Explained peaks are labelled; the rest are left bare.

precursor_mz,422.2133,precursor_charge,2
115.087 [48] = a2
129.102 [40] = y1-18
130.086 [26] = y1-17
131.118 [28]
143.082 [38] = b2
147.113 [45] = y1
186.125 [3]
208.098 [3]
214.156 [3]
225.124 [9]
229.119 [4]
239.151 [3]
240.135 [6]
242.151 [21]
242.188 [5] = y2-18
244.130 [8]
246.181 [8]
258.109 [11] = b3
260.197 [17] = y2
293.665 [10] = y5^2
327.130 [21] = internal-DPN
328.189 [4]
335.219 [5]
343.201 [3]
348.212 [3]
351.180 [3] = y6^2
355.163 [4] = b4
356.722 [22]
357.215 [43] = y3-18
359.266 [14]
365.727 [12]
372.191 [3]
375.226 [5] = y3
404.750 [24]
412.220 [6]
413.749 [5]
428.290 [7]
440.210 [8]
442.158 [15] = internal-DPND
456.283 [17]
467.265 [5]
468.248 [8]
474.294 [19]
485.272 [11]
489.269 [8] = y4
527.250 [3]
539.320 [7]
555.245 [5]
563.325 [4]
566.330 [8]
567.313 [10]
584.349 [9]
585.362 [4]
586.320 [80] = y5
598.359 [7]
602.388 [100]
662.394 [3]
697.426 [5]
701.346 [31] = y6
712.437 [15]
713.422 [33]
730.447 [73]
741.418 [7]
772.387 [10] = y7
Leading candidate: AADPNDIK (firm, 99%)
PTMs: none
Molecular formula: C35H58N10O14
Intensity explained: 45%
Bond coverage: 7 of 7
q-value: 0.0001
Source protein: Glyceraldehyde-3-phosphate dehydrogenase (gap, Q6M0E6)
Residues: 170-177
Species: Methanococcus maripaludis
Measured neutral mass: 842.412 Da
Order taken from the database: none

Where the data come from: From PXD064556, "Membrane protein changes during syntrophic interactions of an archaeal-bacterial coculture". Species in the dataset: Nitratidesulfovibrio vulgaris str. Hildenborough and Methanococcus maripaludis S2. Sample details: treatment: monoculture; material: whole cells; medium: CCMA medium, anaerobic, 37 °C; time: stationary phase. The proteins underwent trypsin digestion. Tandem mass spectra were obtained on Orbitrap Exploris 480 by means of HCD fragmentation.